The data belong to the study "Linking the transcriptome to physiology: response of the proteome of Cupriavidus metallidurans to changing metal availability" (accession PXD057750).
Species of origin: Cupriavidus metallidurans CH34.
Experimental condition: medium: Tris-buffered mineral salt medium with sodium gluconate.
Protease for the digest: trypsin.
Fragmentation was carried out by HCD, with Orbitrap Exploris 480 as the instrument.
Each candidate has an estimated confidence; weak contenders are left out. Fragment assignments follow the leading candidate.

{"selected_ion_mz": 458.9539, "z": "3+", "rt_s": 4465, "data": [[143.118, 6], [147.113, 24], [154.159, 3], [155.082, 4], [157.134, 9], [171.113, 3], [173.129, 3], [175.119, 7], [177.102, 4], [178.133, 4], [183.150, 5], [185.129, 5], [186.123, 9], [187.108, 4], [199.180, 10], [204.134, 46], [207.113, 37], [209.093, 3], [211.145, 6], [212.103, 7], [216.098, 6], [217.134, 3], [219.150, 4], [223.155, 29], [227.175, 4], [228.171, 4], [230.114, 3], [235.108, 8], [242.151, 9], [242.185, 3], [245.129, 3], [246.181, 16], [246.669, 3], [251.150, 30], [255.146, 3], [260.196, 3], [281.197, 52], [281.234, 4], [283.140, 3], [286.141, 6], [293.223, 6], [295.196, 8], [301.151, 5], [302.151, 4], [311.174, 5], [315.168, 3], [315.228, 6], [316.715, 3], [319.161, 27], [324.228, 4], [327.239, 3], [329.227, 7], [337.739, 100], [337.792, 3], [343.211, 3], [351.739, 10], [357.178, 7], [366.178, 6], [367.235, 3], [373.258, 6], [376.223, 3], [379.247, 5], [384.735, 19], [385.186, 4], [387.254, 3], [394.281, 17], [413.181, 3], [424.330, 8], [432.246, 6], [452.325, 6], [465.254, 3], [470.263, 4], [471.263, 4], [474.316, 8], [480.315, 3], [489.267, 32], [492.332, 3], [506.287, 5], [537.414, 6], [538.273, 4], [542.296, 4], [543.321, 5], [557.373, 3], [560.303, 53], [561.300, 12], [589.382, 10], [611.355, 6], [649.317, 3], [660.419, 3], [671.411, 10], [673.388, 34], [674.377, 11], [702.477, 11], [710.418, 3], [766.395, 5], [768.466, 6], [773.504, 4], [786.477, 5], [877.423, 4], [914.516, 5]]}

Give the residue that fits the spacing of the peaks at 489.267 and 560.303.
The spacing of 71.036 matches alanine (A), whose residue mass is 71.037.

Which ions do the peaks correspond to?
y1 = 147.113; y2-H2O = 186.123; y2-NH3 = 187.108; y2 = 204.134; a2 = 223.155; LAG internal = 242.151; b2 = 251.150; GLD internal = 286.141; b5^2+ = 295.196; y3-H2O = 301.151; y3 = 319.161; PLI internal = 324.228; b6^2+ = 351.739; AGLD internal = 357.178; b3 = 379.247; y8-H2O^2+ = 384.735; y4 = 432.246; IKPL internal = 452.325; y5-H2O = 471.263; y5 = 489.267; y6-H2O = 542.296; y6 = 560.303; b5 = 589.382; y7 = 673.388; b6 = 702.477; y8-H2O = 768.466; y8 = 786.477

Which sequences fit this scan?
HIKPLILAGLDGK
Chance of being right: 0.98

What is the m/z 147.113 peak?
m/z 147.113 = y1; the last residue (K), charge 1+.